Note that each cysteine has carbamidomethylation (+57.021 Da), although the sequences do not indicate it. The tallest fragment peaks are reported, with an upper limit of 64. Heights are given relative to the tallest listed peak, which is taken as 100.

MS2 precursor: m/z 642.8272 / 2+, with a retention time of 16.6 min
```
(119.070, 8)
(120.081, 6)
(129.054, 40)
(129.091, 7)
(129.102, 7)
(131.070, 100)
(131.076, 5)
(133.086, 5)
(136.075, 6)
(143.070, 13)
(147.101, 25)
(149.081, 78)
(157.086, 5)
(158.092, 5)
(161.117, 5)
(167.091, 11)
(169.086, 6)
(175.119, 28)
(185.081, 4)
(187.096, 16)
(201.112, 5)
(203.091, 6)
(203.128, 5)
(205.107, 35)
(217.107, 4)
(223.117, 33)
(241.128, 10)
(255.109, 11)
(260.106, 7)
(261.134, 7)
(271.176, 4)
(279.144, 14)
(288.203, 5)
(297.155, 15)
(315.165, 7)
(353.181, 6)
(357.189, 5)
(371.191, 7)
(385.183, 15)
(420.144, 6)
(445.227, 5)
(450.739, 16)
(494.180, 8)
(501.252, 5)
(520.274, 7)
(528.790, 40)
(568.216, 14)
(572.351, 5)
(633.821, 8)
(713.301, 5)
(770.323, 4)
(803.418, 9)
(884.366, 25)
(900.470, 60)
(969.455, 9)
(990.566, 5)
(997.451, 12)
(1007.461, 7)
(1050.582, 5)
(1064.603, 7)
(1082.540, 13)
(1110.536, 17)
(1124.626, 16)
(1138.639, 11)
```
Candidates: {"[Acetyl]-ADRPCAGNILR": "very strong, 99%"}
Chemical formula: C52H89N19O17S
Theoretical neutral mass: 1283.6405 Da
Precursor mass error: -0.5 ppm
Source protein: GH02075p (Tspo, Q9VPR1)
Protein positions: 2-12
Species: Drosophila melanogaster
Labelled peaks:
| m/z | ion |
|---|---|
| 175.12 | y1 |
| 288.20 | y2 |
| 572.35 | y5 |
| 803.42 | y7 |
| 900.47 | y8 |
| 450.74 | y8²⁺ |
| 528.79 | y9²⁺ |
| 385.18 | b3 |
| 713.30 | b6 |
| 770.32 | b7 |
| 884.37 | b8 |
| 997.45 | b9 |
| 1110.54 | b10 |
| 158.09 | y1-NH3 |
| 271.18 | y2-NH3 |
| 520.27 | y9-NH3²⁺ |
| 357.19 | a3 |
| 969.46 | a9 |
| 1082.54 | a10 |
| 633.82 | parent-H2O²⁺ |

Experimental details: Sample organism: Drosophila melanogaster. TurboID proximity labeling in Drosophila ovaries was used to map the proximal proteome of the piRNA biogenesis endoribonuclease Zucchini (Zuc). Biotinylated peptides from ovaries expressing Zuc-TurboID were compared with a control TurboID construct, here a nuclear export signal (NES) TurboID. The sample: material: ovary; extract: streptavidin-enriched biotinylated peptides. The proteins underwent trypsin digestion. Instrument: Orbitrap Eclipse; fragmentation: HCD.